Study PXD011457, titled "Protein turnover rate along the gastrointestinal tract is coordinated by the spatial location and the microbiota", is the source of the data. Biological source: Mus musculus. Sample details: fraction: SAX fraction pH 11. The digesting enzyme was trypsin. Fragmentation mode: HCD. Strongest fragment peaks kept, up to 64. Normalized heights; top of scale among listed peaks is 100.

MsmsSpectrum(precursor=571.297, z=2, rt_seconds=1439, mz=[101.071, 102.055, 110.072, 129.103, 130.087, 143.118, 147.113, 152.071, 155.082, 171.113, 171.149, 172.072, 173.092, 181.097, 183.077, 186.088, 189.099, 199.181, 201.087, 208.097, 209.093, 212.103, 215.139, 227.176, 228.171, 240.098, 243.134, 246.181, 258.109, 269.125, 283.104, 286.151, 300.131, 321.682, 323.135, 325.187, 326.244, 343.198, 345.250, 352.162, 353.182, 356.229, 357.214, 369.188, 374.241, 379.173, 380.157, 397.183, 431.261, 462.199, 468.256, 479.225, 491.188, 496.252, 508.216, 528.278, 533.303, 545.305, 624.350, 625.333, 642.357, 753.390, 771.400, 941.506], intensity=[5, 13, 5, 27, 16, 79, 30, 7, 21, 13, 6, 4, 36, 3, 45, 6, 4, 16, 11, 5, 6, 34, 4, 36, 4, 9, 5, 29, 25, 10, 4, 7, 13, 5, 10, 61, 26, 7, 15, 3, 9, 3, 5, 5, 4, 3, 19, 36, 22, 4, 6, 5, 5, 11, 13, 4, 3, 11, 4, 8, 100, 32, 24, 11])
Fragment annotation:
147.113  y1
246.181  y2
374.241  y3
431.261  y4
545.305  y5
642.357  y6
321.682  y6²⁺
771.400  y7
941.506  y9
201.087  b2
258.109  b3
129.103  y1-H2O
130.087  y1-NH3
228.171  y2-H2O
356.229  y3-H2O
357.214  y3-NH3
528.278  y5-NH3
625.333  y6-NH3
753.390  y7-H2O
183.077  b2-H2O
240.098  b3-H2O
353.182  b4-H2O
102.055  a1
173.092  a2
143.118  internal GI-CO
171.113  internal GI
172.072  internal NG
186.088  internal GQ
212.103  internal PN
215.139  internal IE-CO
243.134  internal IE
269.125  internal PNG
300.131  internal NGQ
397.183  internal PNGQ
496.252  internal PNGQV
101.071  Imm-Q
Peptide matches:
1. EAGIEPNGQVK: 99%
Mods: none; Theoretical neutral mass: 1140.5775 Da; Matched intensity: 69%; Bond coverage: 9 of 10; Protein's organism: Mus musculus; Measured neutral mass: 1140.579 Da; Stretches of unproven order: E1-A2